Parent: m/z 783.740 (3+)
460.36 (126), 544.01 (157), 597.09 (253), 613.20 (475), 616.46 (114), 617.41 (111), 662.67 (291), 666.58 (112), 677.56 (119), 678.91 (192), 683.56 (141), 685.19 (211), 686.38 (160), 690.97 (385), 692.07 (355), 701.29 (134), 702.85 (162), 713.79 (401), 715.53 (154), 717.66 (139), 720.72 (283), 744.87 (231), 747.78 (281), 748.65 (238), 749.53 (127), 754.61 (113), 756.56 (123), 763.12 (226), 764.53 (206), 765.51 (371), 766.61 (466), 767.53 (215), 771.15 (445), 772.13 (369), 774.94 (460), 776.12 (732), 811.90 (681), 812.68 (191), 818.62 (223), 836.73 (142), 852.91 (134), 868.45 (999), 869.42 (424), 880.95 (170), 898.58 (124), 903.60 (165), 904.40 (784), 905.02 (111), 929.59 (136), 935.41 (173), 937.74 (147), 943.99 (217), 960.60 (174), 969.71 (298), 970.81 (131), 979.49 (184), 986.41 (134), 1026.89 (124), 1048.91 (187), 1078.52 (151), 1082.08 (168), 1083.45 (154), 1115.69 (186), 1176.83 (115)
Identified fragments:
m/z 613.20: y11 2+
m/z 662.67: y12 2+ +V
m/z 690.97: y13 2+ +G
m/z 747.78: y14 2+ +L
m/z 776.12: y15 2+ +G
m/z 811.90: y16 2+ +A
m/z 868.45: y17 2+ +I
m/z 903.60: y18 2+ +A
m/z 1082.08: y21 2+ +DEL
Interpretation: ADDELAIAGLGVSQEIVGHLADR
Est. probability: 99%
Theoretical neutral mass: 2348.1972 Da
Share of listed intensity explained: 26%
Bond coverage: 9 of 22
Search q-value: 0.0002
From protein: RNA helicase (SELMODRAFT_30997, D8TA85)
Protein positions: 17-39
Taxon: Selaginella moellendorffii
Measured neutral mass: 2348.198 Da
Order not fixed by the main ion series: A1-D2, D3-L5, S13-R23

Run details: organism=Selaginella moellendorffii. The sample: run type: fraction series; material: green tissue; extract: native protein extract, size exclusion chromatography; fraction: SEC fraction 03. The peptides come from proteins digested with trypsin. The instrument used was Orbitrap Fusion Lumos. Expect fragment mass errors of up to 0.5 m/z.